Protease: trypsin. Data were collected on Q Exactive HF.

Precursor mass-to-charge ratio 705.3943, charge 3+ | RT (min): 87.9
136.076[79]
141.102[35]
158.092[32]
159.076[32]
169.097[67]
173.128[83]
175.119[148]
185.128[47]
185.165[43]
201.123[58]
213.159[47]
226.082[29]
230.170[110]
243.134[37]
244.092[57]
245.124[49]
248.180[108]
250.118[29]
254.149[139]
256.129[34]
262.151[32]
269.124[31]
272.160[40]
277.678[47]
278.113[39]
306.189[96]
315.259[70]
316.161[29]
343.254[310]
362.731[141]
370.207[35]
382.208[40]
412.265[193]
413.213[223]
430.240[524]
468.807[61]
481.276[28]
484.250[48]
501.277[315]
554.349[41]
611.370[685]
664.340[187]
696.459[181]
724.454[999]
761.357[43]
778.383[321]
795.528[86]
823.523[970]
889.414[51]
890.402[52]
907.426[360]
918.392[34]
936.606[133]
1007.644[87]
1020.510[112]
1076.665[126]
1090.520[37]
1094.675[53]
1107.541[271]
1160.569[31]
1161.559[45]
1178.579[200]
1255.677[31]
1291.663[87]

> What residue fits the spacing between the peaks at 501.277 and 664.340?
The interval measures 163.063 and matches tyrosine (Y), residue mass 163.063.

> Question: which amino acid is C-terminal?
Arginine (R)

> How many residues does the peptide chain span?
Its length is 18 residues.

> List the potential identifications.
{"[TMT6plex]-LPNGLVIASLENYAPASR": 0.99}

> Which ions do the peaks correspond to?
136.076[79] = Y immonium
141.102[35] = int(AP-CO)
158.092[32] = y_1-NH3
159.076[32] = int(AS)
169.097[67] = int(AP)
173.128[83] = int(SL-CO)
175.119[148] = y_1
185.128[47] = int(IA)
185.165[43] = int(LV-CO)
201.123[58] = int(SL)
213.159[47] = int(LV)
226.082[29] = int(EN-H2O)
230.170[110] = cleaved tag
243.134[37] = int(LE)
244.092[57] = int(EN)
245.124[49] = y_2-NH3
248.180[108] = ?
250.118[29] = int(NY-CO)
254.149[139] = int(IAS-H2O)
256.129[34] = int(PAS)
262.151[32] = y_2
269.124[31] = int(PNG)
272.160[40] = int(IAS)
277.678[47] = ?
278.113[39] = int(NY)
306.189[96] = ?
315.259[70] = a_1
316.161[29] = y_3-NH3
343.254[310] = b_1
362.731[141] = ?
370.207[35] = ?
382.208[40] = int(PNGL)
412.265[193] = ?
413.213[223] = y_4-NH3
430.240[524] = y_4
468.807[61] = ?
481.276[28] = int(PNGLV)
484.250[48] = y_5-NH3
501.277[315] = y_5
554.349[41] = b_3
611.370[685] = b_4
664.340[187] = y_6
696.459[181] = a_5
724.454[999] = b_5
761.357[43] = y_7-NH3
778.383[321] = y_7
795.528[86] = a_6
823.523[970] = b_6
889.414[51] = y_8-H2O
890.402[52] = y_8-NH3
907.426[360] = y_8
918.392[34] = ?
936.606[133] = b_7
1007.644[87] = b_8
1020.510[112] = y_9
1076.665[126] = b_9-H2O
1090.520[37] = y_10-NH3
1094.675[53] = b_9
1107.541[271] = y_10
1160.569[31] = y_11-H2O
1161.559[45] = y_11-NH3
1178.579[200] = y_11
1255.677[31] = ?
1291.663[87] = y_12

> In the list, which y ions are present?
y1, y2, y4, y5, y6, y7, y8, y9, y10, y11 and y12.

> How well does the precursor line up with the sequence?
Theoretical m/z = 705.3984, thus error = -5.8 ppm.

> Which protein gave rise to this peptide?
Ubiquinol-cytochrome c reductase core protein 2 (UQCRC2, A0A3Q2HD59), residues 43 to 60 (shared; other genes: 1).

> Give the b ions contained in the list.
b1, b3, b4, b5, b6, b7, b8 and b9.